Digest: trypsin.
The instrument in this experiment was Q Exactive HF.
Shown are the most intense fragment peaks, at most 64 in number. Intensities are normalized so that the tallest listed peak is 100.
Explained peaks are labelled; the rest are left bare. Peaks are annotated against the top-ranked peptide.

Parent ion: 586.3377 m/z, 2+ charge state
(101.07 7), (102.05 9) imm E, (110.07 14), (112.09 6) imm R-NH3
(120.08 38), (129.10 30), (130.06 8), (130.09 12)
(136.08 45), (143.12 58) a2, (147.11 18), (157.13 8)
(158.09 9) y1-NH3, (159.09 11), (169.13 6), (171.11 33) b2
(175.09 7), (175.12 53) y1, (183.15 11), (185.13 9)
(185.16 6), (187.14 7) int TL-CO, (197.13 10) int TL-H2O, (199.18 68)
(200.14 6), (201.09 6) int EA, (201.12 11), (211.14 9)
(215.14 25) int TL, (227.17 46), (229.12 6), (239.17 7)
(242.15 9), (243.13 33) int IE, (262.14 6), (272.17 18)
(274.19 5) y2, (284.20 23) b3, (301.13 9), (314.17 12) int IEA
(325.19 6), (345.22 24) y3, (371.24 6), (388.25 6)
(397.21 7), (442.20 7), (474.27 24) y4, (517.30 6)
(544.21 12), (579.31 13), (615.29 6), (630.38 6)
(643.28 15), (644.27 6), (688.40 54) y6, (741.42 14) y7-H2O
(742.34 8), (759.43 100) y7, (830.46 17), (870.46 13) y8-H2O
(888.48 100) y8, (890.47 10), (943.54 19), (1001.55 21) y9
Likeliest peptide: GLIEATLEAVR 0.99
Calculated mass: 1170.6608 Da
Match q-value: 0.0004
Probably mixed in: ILLAELEQLK, 2+, precursor 585.36. Ions: 147.11 y1, 227.17 b2, 388.25 y3, 517.30 y4, 630.38 y5, 830.46 y7, 943.54 y8